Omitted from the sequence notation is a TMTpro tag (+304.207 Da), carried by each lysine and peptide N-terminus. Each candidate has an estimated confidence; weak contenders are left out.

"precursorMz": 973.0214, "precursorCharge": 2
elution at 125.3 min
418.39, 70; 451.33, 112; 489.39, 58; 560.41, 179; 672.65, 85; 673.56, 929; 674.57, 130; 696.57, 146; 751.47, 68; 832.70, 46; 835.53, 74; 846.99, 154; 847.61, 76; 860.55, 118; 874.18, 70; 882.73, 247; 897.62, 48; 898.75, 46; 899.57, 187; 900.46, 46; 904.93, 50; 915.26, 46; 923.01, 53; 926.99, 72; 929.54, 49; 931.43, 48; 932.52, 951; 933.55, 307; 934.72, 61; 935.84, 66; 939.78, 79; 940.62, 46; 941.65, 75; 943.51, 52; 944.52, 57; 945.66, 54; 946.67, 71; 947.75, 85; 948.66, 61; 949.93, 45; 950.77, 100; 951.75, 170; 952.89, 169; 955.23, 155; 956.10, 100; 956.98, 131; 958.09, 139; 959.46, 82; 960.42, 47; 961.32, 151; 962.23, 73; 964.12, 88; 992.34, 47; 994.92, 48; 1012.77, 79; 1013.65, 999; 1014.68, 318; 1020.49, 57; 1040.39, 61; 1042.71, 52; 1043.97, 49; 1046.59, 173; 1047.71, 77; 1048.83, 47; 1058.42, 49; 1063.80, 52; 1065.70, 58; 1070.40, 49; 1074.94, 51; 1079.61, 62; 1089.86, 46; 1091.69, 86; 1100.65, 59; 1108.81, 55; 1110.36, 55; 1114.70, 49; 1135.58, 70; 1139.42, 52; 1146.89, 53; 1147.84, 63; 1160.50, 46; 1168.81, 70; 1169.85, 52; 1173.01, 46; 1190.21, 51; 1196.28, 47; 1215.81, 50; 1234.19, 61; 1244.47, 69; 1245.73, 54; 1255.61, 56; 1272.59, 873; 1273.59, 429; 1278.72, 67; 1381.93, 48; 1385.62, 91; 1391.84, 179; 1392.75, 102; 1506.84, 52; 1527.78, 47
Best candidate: LAALPENPPAIDWAY
Estimated confidence: 99%
Could also be: n/a
Modifications: only the fixed ones; Chemical formula: C86[13C]7H138N18[15N]2O25; Error: -1.8 ppm; Intensity explained: 54%; Bond coverage: 10 of 14; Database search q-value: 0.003; Species: Homo sapiens; Precursor neutral mass: 1944.028 Da
What each peak is:
  418.39 b1+
  489.39 b2+
  560.41 b3+
  673.56 b4+
  674.57 b4+ isotope
  835.53 y7+
  899.57 b6+
  900.46 b6+ isotope
  932.52 y8+
  933.55 y8+ isotope
  964.12 precursor-H2O++
  1013.65 b7+
  1014.68 b7+ isotope
  1046.59 y9+
  1047.71 y9+ isotope
  1255.61 y11-NH3+
  1272.59 y11+
  1273.59 y11+ isotope
  1278.72 b10+
  1385.62 y12+
  1391.84 b11+
  1392.75 b11+ isotope
  1506.84 b12+
  1527.78 y14+

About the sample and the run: The specimen is from Homo sapiens. Recorded for this sample: strain: HEK293T; material: cultured cells; extract: AHA-labelled newly synthesized proteins, streptavidin enrichment. For digestion, trypsin was used. The mass spectrometer used was Orbitrap Fusion Lumos, with CID as the fragmentation method. Fragment masses are of low resolution, good to about 0.5 m/z.